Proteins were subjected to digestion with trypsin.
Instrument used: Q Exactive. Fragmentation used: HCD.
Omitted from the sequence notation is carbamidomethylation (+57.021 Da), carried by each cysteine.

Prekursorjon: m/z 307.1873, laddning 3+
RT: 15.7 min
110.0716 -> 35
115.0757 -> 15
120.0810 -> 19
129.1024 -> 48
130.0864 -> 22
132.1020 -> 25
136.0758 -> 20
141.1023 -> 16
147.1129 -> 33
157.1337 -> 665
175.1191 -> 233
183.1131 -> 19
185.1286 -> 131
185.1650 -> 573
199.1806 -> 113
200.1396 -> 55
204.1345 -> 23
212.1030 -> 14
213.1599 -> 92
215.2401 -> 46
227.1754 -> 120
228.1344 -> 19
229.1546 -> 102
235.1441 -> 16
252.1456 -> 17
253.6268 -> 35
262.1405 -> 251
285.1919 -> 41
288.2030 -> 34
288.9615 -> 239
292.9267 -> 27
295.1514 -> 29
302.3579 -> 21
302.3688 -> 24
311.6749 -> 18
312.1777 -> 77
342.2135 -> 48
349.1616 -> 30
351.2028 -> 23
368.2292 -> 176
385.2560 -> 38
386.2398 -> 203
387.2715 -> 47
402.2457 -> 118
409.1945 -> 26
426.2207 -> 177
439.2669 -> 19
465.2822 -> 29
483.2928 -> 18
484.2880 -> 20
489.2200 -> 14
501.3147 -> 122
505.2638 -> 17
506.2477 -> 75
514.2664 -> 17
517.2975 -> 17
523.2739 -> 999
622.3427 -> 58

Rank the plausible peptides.
ALLVPNHR [0.99]

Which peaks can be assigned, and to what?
{"110.0716": "imm. H", "157.1337": "a2", "175.1191": "y1", "185.1286": "b2", "185.1650": "internal LV-CO", "199.1806": "internal LL-CO", "212.1030": "internal PN", "213.1599": "internal LV", "227.1754": "internal LL", "253.6268": "y4-NH3++", "262.1405": "y4++", "295.1514": "y2-NH3", "311.6749": "y5++", "312.1777": "y2", "349.1616": "internal PNH", "409.1945": "y3-NH3", "426.2207": "y3", "505.2638": "y4-H2O", "506.2477": "y4-NH3", "523.2739": "y4", "622.3427": "y5"}

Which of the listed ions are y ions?
y1, y2, y3, y4 and y5.

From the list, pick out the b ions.
b2.

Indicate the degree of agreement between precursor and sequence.
Theoretical m/z = 307.1873, thus error = +0.1 ppm.